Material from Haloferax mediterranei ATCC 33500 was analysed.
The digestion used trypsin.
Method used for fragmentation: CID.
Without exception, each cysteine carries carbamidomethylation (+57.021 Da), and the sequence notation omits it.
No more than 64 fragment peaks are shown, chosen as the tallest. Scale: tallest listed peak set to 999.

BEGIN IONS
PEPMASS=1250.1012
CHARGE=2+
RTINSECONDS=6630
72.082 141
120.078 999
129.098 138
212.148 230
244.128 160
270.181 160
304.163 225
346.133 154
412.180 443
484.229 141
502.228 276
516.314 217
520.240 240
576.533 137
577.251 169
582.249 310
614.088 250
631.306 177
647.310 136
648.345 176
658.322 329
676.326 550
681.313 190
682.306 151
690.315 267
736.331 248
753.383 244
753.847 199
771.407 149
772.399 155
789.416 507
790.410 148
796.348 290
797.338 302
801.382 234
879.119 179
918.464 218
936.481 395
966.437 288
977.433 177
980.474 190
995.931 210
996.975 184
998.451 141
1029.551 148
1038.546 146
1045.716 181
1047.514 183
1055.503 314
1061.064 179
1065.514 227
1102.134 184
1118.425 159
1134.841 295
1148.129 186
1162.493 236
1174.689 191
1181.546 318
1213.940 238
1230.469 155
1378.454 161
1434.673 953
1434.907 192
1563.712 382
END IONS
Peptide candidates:
* GVFSEGVLFEPDELAIDVDEYR | firm, 99%
PTMs: none; Molecular formula: C113H167N25O39; Mass error: +1.0 ppm; Intensity explained: 45%; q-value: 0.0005; From protein: Large ribosomal subunit protein uL10 (rplJ, I3R884); Position in protein: 195-216; Organism: Haloferax mediterranei; Order not fixed by the main ion series: G1-F3, S4-E5, P11-L14, A15-I16, D19-R22
Interpreted peaks:
imm V	72.082
imm F	120.078
internal-GVL	270.181
b3	304.163
b5-H2O	502.228
b5	520.240
b6	577.251
y4	582.249
b7-H2O	658.322
b7	676.326
y5	681.313
b8-H2O	771.407
b8	789.416
y6	796.348
b9-H2O	918.464
b9	936.481
y8	980.474
b10-H2O	1047.514
b10	1065.514
y12	1434.673
y13	1563.712